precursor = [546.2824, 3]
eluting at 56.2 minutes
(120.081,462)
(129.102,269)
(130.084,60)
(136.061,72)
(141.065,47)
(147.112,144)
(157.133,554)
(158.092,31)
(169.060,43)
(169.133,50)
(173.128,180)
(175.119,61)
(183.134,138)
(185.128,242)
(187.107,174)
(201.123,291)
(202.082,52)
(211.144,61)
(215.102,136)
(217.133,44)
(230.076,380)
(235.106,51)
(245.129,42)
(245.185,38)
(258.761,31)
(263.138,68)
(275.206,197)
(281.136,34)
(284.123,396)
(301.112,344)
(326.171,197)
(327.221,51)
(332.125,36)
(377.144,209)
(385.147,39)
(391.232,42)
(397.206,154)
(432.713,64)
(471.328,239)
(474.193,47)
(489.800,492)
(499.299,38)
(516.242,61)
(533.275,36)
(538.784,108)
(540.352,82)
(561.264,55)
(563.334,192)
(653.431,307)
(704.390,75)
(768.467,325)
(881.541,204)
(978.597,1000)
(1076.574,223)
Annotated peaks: imm(F) at 120.081; y1-H2O at 129.102; y1-NH3 at 130.084; y1 at 147.112; a2 at 157.133; b2 at 185.128; ND-CO internal at 202.082; PL internal at 211.144; FP-CO internal at 217.133; ND internal at 230.076; FP internal at 245.129; y2 at 275.206; AND internal at 301.112; PLD internal at 326.171; y6-H3PO4²⁺ at 327.221; NDF internal at 377.144; y4 at 471.328; NDFP internal at 474.193; y9-H3PO4²⁺ at 489.800; y9²⁺ at 538.784; y5-H3PO4 at 540.352; b5 at 561.264; y10-H3PO4²⁺ at 563.334; y6-H3PO4 at 653.431; y7-H3PO4 at 768.467; y8-H3PO4 at 881.541; y9-H3PO4 at 978.597; y9 at 1076.574
Peptide matches:
  LANDFPLDLS[Phospho]PVKK | 99%
Modifications: phosphorylation on S10 | Molecular formula: C72H118N17O24P | Calculated mass: 1635.8273 Da | Intensity explained: 73% | Backbone bonds with an ion: 5 of 13 | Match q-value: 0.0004 | Organism: Homo sapiens | Precursor neutral mass: 1635.825 Da | Stretches of unproven order: L1-A2, N3-F5, P6-S10, P11-V12

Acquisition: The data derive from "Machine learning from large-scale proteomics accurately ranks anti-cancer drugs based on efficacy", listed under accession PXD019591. The sample under study is from Homo sapiens. Conditions of this sample: material: cancer cell line. The sample was digested using trypsin. Instrument | Q Exactive Plus.